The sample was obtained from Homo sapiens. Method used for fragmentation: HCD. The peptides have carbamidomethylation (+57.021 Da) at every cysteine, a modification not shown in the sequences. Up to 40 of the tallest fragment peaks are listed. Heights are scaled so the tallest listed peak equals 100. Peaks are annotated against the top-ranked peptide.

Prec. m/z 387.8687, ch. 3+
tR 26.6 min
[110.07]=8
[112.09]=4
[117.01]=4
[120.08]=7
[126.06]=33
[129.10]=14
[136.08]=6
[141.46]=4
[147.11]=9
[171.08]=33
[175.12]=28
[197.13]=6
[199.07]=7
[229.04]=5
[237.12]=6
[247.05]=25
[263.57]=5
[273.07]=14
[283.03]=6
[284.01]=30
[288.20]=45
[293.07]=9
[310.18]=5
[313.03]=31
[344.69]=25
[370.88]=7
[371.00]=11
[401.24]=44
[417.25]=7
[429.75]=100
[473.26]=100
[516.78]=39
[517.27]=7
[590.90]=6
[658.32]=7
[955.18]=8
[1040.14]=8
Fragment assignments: 175.12 -> y1, 288.20 -> y2, 417.25 -> y3, 344.69 -> y5^2, 401.24 -> y6^2, 429.75 -> y7^2, 473.26 -> y8^2, 516.78 -> y9^2, 199.07 -> b2-H2O, 112.09 -> imm. R-NH3
Possible identities:
#1 ESSGLRDEIR, 99%
Mods: none
Mass error: +4.9 ppm
Share of listed intensity explained: 56%
Protein match: Protein kinase C-binding protein NELL1 (NELL1, Q92832)
Protein positions: 117-126